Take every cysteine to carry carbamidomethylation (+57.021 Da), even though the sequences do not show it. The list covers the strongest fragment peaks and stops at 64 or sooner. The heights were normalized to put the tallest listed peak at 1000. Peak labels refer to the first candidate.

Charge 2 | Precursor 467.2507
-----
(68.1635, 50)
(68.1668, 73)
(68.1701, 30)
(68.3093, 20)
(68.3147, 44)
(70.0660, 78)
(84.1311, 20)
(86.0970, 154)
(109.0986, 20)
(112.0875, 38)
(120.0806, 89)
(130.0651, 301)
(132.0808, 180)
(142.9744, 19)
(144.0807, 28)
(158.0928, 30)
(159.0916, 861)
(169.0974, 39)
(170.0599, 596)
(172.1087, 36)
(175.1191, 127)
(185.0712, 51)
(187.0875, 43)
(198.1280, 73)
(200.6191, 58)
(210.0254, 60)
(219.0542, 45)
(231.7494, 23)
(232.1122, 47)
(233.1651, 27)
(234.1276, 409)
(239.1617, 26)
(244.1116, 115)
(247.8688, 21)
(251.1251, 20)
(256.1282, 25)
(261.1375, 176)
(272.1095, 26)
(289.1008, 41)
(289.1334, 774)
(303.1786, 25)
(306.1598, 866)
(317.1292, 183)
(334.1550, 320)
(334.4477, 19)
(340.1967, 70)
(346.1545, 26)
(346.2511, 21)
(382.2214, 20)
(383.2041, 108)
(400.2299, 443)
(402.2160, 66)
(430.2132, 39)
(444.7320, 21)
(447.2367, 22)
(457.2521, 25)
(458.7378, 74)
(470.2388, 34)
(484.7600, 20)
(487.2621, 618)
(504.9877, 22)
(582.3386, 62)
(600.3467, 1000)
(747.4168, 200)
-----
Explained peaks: y1 (175.1191) | y3 (303.1786) | y4 (400.2299) | y4²⁺ (200.6191) | y5 (487.2621) | y6 (600.3467) | y7 (747.4168) | b2 (334.1550) | b3 (447.2367) | y1-NH3 (158.0928) | y4-H2O (382.2214) | y4-NH3 (383.2041) | y5-NH3 (470.2388) | y6-H2O (582.3386) | a2 (306.1598) | prec-NH3²⁺ (458.7378) | internal PA (169.0974) | internal SPA (256.1282) | imm. P (70.0660) | imm. L/I (86.0970) | imm. R-NH3 (112.0875) | imm. F (120.0806) | imm. W (159.0916)
Match: WFLSPAGR
Reliability: near certain, 99%
Not ruled out: -
PTMs: none; Chemical formula: C45H64N12O10; Calculated mass: 932.4868 Da; Error: +0.0 ppm; Backbone bonds with an ion: 6 of 7; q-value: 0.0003; Measured neutral mass: 932.487 Da; Residues the ladder does not order: A6-G7

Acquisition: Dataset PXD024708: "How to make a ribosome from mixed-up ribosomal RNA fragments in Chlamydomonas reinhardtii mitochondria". Derived from Chlamydomonas reinhardtii. The digest was prepared with trypsin. Note that the instrument was Q Exactive.